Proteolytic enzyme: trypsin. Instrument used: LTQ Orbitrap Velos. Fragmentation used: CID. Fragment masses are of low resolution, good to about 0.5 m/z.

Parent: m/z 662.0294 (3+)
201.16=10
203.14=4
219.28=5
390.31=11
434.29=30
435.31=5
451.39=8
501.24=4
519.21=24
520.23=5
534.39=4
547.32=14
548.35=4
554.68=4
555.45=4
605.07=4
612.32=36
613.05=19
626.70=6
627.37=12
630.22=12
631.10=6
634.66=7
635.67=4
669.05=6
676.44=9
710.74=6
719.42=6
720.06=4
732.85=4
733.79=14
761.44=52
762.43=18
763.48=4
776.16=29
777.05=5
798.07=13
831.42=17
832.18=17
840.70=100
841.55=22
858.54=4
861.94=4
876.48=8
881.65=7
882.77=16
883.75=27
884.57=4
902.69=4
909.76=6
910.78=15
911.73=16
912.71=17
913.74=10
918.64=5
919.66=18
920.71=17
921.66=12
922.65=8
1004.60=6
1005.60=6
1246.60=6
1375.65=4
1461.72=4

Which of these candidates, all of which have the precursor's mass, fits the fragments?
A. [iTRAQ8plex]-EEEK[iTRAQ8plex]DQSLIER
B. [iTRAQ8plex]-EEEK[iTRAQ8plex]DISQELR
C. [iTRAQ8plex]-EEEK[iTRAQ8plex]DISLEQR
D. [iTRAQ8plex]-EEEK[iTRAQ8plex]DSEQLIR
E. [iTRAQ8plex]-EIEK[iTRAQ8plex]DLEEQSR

The answer is [iTRAQ8plex]-EIEK[iTRAQ8plex]DLEEQSR, option E. The matched b and y ions number 3 for A, 4 for B, 6 for C, 3 for D and 15 for E.

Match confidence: 99%
Annotated peaks: 390.31 [y3]; 434.29 [b1]; 435.31 [b1 M+1]; 501.24 [y4-H2O]; 519.21 [y4]; 520.23 [y4 M+1]; 547.32 [b2]; 548.35 [b2 M+1]; 612.32 [b5^2]; 630.22 [y5-H2O]; 631.10 [y5-H2O M+1]; 669.05 [b6^2]; 676.44 [b3]; 719.42 [y9^2]; 733.79 [b7^2]; 761.44 [y6]; 762.43 [y6 M+1]; 776.16 [y10^2]; 798.07 [b8^2]; 861.94 [b9^2]; 876.48 [y7]